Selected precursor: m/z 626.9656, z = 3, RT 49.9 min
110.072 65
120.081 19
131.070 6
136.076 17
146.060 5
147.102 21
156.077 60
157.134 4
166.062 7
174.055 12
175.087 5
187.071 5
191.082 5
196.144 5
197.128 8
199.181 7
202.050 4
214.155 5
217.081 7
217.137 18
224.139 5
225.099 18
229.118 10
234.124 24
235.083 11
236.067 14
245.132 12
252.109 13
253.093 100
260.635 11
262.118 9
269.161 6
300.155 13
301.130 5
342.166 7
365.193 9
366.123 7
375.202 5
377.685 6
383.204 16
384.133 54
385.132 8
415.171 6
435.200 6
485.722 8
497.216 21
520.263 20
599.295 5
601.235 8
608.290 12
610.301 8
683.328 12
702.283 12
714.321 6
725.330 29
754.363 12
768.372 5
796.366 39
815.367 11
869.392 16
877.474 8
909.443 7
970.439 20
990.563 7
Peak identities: 156.077 is y1 +H, 269.161 is y2 +I, 383.204 is y3 +N, 520.263 is y4 +H, 260.635 is y4^2+, 683.328 is y5 +Y, 342.166 is y5^2+, 754.363 is y6 +A, 377.685 is y6^2+, 869.392 is y7 +D, 435.200 is y7^2+, 970.439 is y8 +T, 485.722 is y8^2+, 253.093 is b2 +DH, 384.133 is b3 +M, 497.216 is b4 +I, 610.301 is b5 +L, 725.330 is b6 +D, 796.366 is b7 +A, 909.443 is b8 +L, 365.193 is y3-18, 235.083 is b2-18, 366.123 is b3-18, 225.099 is a2, 768.372 is a7, 187.071 is DA internal, 217.081 is TD internal, 217.137 is MI-28 internal, 229.118 is LD internal, 245.132 is MI internal, 252.109 is HN internal, 300.155 is LDA internal, 301.130 is YH internal, 415.171 is YHN internal, 110.072 is imm(H), 136.076 is imm(Y)
Candidate sequences:
#1 DHMILDALTDAYHNIH (confidence 99%)
Modifications: none; Monoisotopic mass: 1877.8730 Da; Share of listed intensity explained: 73%; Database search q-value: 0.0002; Precursor neutral mass: 1877.875 Da

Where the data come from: Proteins were proteolysed with trypsin. Setup: Q Exactive HF, HCD.